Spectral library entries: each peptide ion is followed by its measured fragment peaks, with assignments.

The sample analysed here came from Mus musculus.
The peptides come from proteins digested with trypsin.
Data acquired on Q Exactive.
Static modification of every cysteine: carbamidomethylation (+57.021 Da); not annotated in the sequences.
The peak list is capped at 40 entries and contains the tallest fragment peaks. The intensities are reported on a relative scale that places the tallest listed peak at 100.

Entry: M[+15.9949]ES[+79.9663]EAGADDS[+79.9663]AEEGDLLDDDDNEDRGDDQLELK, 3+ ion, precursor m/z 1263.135
129.101 23 [y1-H2O], 130.084 13 [y1-NH3], 136.061 7, 147.112 28 [y1], 152.056 16,
184.071 14, 213.086 14 [b2-CH4SO], 215.139 7 [int LE-CO], 243.133 12 [int LE], 259.074 11 [b2-H2O],
260.197 41 [y2], 270.108 20, 277.085 24 [b2], 282.107 15, 346.106 27 [b3-H3PO4],
371.230 13 [y3-H2O], 389.239 12 [y3], 475.150 28 [b4-H3PO4], 546.185 8 [b5-H3PO4], 613.360 12 [y5-NH3],
630.383 35 [y5], 644.163 7 [b5], 716.340 33 [y12²⁺], 745.404 33 [y6], 773.849 16 [y13²⁺],
831.366 20 [y14²⁺], 888.881 41 [y15²⁺], 946.393 61 [y16²⁺], 1002.936 28 [y17²⁺], 1059.473 52 [y18²⁺],
1073.558 19 [y9], 1145.496 62 [y20²⁺], 1210.016 33 [y21²⁺], 1214.505 100, 1310.061 11 [y23²⁺],
1402.085 41 [y25-H3PO4²⁺], 1431.665 28 [y12], 1514.639 13, 1523.125 41, 1559.156 22 [y29-H3PO4²⁺]
Confidence: 99%